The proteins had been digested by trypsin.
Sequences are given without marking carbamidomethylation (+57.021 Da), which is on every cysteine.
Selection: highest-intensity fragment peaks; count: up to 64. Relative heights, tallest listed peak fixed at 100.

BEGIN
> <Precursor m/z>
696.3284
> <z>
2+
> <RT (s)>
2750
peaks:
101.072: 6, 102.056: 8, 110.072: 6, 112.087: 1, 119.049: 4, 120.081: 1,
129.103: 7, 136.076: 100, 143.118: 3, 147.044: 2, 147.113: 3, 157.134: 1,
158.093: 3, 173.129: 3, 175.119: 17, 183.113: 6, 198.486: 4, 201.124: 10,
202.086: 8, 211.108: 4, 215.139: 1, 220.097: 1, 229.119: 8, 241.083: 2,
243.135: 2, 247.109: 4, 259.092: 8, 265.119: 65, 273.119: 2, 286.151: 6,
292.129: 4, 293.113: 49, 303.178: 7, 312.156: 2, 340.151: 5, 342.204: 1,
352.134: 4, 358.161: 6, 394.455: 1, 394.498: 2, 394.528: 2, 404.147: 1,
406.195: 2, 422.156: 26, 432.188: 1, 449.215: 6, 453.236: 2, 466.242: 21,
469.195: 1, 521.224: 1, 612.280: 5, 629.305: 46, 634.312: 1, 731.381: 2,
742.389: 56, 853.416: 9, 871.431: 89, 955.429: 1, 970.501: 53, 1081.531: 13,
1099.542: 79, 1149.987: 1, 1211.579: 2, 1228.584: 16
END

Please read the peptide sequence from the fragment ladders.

The precursor at m/z 696.3284, charge 2+, has a neutral mass of 1390.642 Da.

y-ion series, C-terminus onward, starting at 19.018 (water plus a proton):
y1 175.119: +156.101 = R
y2 303.178: +128.059 = Q
y3 466.242: +163.064 = Y
y4 629.305: +163.063 = Y
y5 742.389: +113.084 = L/I
y6 871.431: +129.042 = E
y7 970.501: +99.070 = V
y8 1099.542: +129.041 = E
y9 1228.584: +129.042 = E
Delta (MH+ - last y): 163.07 = Y

b ions, from the N-terminus, starting at a proton (1.007):
b2 293.113: +292.106 = maybe E + Y; order not shown
b3 422.156: +129.043 = E
b4 521.224: +99.068 = V

YEEVELYYQR, calculated mass 1390.640 Da, is the peptide that was matched. Telling L from I takes more than these masses.

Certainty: near certain, 99%
Fragment annotation:
- 136.08: imm Y
- 871.43: y6
- 1099.54: y8
- 265.12: a2
- 742.39: y5
- 970.50: y7
- 293.11: b2
- 629.31: y4
- 422.16: b3
- 466.24: y3
- 175.12: y1
- 1228.58: y9
- 1081.53: y8-18
- 201.12: int EV-28
- 853.42: y6-18
- 102.06: imm E
- 259.09: int EE
- 229.12: int EV
- 303.18: y2
- 358.16: int EEV
- 286.15: y2-17
- 449.22: y3-17
- 101.07: imm Q
- 340.15: int EEV-18
- 612.28: y4-17
- 292.13: int YQ
- 211.11: int EV-18
- 158.09: y1-17
- 241.08: int EE-18
- 406.20: int ELY
- 243.14: int EL
- 112.09: imm R-17
- 521.22: b4
- 342.20: int VEL
- 404.15: b3-18
- 215.14: int EL-28